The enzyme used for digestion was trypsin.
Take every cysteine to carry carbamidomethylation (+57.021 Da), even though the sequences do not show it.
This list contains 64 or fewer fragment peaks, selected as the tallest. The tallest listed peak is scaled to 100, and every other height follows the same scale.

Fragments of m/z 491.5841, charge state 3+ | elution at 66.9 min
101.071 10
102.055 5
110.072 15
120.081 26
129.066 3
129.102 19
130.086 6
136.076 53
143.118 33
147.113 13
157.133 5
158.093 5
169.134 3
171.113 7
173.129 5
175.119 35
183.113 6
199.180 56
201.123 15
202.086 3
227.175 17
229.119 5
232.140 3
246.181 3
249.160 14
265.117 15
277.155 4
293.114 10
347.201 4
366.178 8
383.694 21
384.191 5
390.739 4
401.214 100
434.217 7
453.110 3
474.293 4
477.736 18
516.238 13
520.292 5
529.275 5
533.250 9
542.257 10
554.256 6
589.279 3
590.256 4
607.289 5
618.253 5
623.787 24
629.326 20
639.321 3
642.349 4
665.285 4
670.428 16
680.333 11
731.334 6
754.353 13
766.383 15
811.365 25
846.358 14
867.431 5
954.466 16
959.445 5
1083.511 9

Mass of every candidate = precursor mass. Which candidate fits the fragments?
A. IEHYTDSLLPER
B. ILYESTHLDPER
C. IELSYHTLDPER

ILYESTHLDPER, labeled B. Ion matches (b and y): 5 for A, 15 for B and 7 for C.

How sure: 99%
Annotated peaks:
* 102.055 = E immonium
* 110.072 = H immonium
* 136.076 = Y immonium
* 158.093 = y1-NH3+
* 175.119 = y1+
* 199.180 = a2+
* 201.123 = LD-CO internal
* 227.175 = b2+
* 229.119 = LD internal
* 249.160 = LY-CO internal
* 265.117 = YE-CO internal
* 277.155 = LY internal
* 293.114 = YE internal
* 366.178 = HLD internal
* 383.694 = y6++
* 384.191 = y3-NH3+
* 401.214 = y3+
* 434.217 = y7++
* 477.736 = y8++
* 516.238 = y4+
* 533.250 = y9-H2O++
* 542.257 = y9++
* 623.787 = y10++
* 629.326 = y5+
* 680.333 = y11++
* 766.383 = y6+
* 867.431 = y7+
* 954.466 = y8+
* 1083.511 = y9+